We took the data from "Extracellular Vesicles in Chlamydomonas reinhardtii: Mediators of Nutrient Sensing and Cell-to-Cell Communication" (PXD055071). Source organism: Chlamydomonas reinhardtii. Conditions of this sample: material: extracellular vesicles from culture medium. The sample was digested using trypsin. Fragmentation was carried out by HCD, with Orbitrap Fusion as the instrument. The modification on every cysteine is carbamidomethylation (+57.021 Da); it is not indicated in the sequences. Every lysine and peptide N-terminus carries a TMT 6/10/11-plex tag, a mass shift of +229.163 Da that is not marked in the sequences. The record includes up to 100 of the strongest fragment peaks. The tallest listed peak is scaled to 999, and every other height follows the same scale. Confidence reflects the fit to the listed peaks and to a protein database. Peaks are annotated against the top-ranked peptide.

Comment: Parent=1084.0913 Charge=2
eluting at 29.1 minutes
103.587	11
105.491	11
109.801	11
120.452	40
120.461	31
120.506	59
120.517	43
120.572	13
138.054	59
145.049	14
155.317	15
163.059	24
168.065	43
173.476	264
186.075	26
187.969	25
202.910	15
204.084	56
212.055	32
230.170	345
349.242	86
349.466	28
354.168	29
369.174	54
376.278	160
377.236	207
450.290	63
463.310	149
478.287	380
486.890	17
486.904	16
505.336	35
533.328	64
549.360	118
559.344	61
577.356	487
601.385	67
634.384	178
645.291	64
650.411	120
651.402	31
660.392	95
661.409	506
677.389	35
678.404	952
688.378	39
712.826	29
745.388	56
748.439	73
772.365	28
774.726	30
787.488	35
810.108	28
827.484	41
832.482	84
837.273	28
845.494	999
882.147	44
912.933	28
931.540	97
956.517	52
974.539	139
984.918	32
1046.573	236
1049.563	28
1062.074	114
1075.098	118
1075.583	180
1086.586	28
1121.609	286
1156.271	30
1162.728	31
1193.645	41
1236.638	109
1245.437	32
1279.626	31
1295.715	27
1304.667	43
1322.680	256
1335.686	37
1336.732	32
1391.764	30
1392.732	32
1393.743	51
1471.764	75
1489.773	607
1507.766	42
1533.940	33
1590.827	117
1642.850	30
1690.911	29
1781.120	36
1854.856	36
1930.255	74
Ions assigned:
376.278 y1 +K
463.310 y2 +S
661.409 y4 +PT
748.439 y5 +S
845.494 y6 +P
974.539 y7 +E
1121.609 y8 +F
1236.638 y9 +D
1335.686 y10 +V
1392.732 y11 +G
1489.773 y12 +P
745.388 y12^2+
1590.827 y13 +T
377.236 b1 +F
478.287 b2 +T
577.356 b3 +V
678.404 b4 +T
832.482 b6 +PG
931.540 b7 +V
1046.573 b8 +D
1193.645 b9 +F
1322.680 b10 +E
827.484 y6-H2O
956.517 y7-H2O
1471.764 y12-H2O
559.344 b3-H2O
660.392 b4-H2O
1304.667 b10-H2O
349.242 a1
450.290 a2
549.360 a3
650.411 a4
1075.098 parent-H2O^2+
1075.583 parent-NH3^2+
645.291 int PGVDFE
230.170 tag ion
1393.743 y11 M+1
Ranking:
#1 FTVTPGVDFEPSPTSK 99%
Modified residues: only the fixed ones | Protein: Galactose oxidase-like Early set domain-containing protein (CHLRE_17g732350v5, A0A2K3CR29) | Protein positions: 949-964 | Species: Chlamydomonas reinhardtii | Neutral mass: 2166.168 Da | Residues the ladder does not order: P13-T14